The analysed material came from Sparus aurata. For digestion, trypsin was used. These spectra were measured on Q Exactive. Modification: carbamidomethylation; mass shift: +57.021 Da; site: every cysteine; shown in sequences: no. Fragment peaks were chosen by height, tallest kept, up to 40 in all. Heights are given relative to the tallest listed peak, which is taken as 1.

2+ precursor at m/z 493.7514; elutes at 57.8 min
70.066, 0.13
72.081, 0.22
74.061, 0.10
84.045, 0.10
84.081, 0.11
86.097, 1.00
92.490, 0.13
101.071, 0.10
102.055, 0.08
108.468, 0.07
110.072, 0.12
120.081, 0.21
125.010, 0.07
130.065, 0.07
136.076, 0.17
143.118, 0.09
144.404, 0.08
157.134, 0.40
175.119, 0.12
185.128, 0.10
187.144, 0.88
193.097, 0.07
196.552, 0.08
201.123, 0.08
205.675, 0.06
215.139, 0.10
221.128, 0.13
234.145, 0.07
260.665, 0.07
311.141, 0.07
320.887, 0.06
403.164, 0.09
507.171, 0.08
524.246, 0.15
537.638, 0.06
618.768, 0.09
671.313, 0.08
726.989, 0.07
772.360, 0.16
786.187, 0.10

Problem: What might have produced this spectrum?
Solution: TLTFYGER (0.99)

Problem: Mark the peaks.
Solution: 74.061 [a_1], 84.045 [imm(E-H2O)], 86.097 [imm(L/I)], 102.055 [imm(E)], 120.081 [imm(F)], 136.076 [imm(Y)], 175.119 [y_1], 187.144 [a_2], 215.139 [b_2], 311.141 [internal-FY], 524.246 [y_4], 671.313 [y_5], 772.360 [y_6]

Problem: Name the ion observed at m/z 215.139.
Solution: The ion observed at m/z 215.139 is b_2. It represents the first 2 residues (TL), charge 1+.